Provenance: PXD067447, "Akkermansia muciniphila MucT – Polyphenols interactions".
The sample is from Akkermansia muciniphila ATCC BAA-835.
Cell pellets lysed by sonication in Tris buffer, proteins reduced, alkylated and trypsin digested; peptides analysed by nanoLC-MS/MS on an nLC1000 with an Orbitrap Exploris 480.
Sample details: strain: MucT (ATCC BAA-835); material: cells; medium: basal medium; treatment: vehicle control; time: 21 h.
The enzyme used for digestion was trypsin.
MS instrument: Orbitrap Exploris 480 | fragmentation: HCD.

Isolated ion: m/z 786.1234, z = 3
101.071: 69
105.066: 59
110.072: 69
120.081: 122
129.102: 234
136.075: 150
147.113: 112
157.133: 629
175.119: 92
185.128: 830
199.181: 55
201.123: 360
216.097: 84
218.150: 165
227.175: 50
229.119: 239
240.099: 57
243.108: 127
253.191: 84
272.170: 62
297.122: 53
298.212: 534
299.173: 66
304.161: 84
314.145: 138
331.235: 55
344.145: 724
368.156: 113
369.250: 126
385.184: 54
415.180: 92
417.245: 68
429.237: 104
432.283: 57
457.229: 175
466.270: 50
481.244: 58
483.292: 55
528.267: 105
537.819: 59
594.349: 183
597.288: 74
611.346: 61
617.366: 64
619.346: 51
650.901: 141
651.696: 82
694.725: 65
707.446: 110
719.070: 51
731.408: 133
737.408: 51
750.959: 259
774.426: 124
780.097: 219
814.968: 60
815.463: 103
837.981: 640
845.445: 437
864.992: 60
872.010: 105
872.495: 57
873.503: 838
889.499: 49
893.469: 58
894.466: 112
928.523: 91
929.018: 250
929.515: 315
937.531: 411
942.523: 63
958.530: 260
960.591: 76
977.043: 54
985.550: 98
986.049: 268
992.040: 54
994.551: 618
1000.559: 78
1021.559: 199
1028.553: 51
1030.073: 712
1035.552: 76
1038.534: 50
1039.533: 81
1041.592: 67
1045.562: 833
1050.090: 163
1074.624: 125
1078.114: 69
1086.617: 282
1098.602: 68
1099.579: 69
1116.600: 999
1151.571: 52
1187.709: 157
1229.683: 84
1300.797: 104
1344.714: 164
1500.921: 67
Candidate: ALLANQAC(pam)SLILNGRITTTLAK, probability 0.90
Chemical formula: C102H182N30O31S | Intensity explained: 56% | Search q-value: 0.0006 | Taxon: Akkermansia muciniphila | Neutral mass: 2355.348 Da
Ions assigned:
- 147.113: y1
- 218.150: y2
- 331.235: y3
- 432.283: y4
- 960.591: y9
- 1074.624: y10
- 537.819: y10++
- 1187.709: y11
- 1300.797: y12
- 650.901: y12++
- 707.446: y13++
- 1500.921: y14
- 750.959: y14++
- 837.981: y15++
- 873.503: y16++
- 937.531: y17++
- 994.551: y18++
- 1030.073: y19++
- 1086.617: y20++
- 185.128: b2
- 298.212: b3
- 369.250: b4
- 483.292: b5
- 611.346: b6
- 129.102: y1-H2O
- 201.123: y2-NH3
- 864.992: y16-NH3++
- 928.523: y17-H2O++
- 929.018: y17-NH3++
- 985.550: y18-H2O++
- 986.049: y18-NH3++
- 1021.559: y19-NH3++
- 466.270: b5-NH3
- 1038.534: b10-H2O
- 1039.533: b10-NH3
- 157.133: a2
- 199.181: int. LL-CO
- 227.175: int. LL
- 243.108: int. NQ
- 299.173: int. LAN
- 314.145: int. ANQ
- 385.184: int. ANQA
- 101.071: immonium Q
- 929.515: y17-NH3++ isotope